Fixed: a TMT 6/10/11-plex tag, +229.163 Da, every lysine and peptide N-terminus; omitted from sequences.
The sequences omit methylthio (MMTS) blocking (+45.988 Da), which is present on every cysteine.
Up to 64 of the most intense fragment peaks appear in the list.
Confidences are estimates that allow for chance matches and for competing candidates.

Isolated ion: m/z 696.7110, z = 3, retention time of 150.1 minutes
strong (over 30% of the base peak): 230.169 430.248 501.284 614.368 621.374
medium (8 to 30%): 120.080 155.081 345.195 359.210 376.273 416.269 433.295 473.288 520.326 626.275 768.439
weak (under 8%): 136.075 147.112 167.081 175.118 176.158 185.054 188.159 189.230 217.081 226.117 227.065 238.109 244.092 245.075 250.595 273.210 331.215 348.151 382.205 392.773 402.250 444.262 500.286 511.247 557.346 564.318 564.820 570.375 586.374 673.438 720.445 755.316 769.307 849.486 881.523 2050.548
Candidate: EAAIPGLNEDEVTSGK 0.99
Formula: C84[13C]8H152N20[15N]2O32
Explained intensity: 80%
Cleavages seen: 12 of 15
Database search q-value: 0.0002
Precursor neutral mass: 2087.111 Da
Order not shown by the fragments: P5-G6, N8-D10
Fragment matches: int PG 155.081; int ED-CO 217.081; int ED-H2O 227.065; tag ion 230.169; int NE 244.092; int ED 245.075; a1+ 331.215; b1+ 359.210; y1+ 376.273; int PGLN 382.205; a2+ 402.250; y2-NH3+ 416.269; b2+ 430.248; y2+ 433.295; a3+ 473.288; b3+ 501.284; int PGLNE 511.247; y3+ 520.326; a4+ 586.374; b4+ 614.368; y4+ 621.374; int PGLNED 626.275; y5+ 720.445; b6+ 768.439; y6+ 849.486; b7+ 881.523

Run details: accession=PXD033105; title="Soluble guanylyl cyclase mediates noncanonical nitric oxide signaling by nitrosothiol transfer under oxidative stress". The study's record names Mus musculus and Rattus norvegicus. Protease for the digest: trypsin. The mass spectrometer was Q Exactive HF.